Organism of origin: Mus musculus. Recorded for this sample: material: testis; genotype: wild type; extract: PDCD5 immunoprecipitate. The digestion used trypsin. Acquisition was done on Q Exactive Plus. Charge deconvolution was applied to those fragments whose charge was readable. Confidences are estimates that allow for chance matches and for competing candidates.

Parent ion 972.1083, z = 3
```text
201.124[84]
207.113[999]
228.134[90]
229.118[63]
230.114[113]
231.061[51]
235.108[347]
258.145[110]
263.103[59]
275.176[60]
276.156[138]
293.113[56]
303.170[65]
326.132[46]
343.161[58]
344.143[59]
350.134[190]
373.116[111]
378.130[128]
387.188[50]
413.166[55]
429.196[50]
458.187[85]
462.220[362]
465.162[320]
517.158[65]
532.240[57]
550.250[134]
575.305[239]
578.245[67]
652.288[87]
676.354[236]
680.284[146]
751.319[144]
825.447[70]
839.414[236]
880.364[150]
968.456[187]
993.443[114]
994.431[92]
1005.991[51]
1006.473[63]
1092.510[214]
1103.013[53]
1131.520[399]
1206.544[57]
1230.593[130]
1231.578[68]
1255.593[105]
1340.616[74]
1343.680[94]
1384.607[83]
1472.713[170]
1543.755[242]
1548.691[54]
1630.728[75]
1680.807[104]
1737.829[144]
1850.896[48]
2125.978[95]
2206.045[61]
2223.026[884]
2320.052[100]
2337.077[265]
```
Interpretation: SFDDLNPDC(+57.02)LGHAELVYEYTLGEEK (0.99)
Molecular formula: C128H188N30O46S
Theoretical neutral mass: 2913.3015 Da
Precursor error: +0.5 ppm
Intensity explained: 80%
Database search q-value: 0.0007
Species: Mus musculus
Termini: one end was not made by the enzyme
Order not shown by the fragments: S1-F2, C9-L10, G22-E23
Assigned peaks:
201.124 → int. DL-28
207.113 → a2
228.134 → int. LN
229.118 → int. DL
231.061 → int. DD
235.108 → b2
258.145 → y2-18
263.103 → int. FD
276.156 → y2
293.113 → int. YE
343.161 → int. DLN
344.143 → int. DDL
350.134 → b3
373.116 → int. PDC(+57.02)
378.130 → int. FDD
387.188 → y3-18
429.196 → int. LGEE
458.187 → int. DDLN
462.220 → y4
465.162 → b4
550.250 → a5
575.305 → y5
578.245 → b5
676.354 → y6
680.284 → int. PDC(+57.02)LGH
839.414 → y7
968.456 → y8
1005.991 → y17^2+
1103.013 → y19-18^2+
1131.520 → y9
1230.593 → y10
1340.616 → y23^2+
1343.680 → y11
1384.607 → b24^2+
1472.713 → y12
1543.755 → y13
1680.807 → y14
1737.829 → y15
2125.978 → y18
2223.026 → y19
2320.052 → y20-17
2337.077 → y20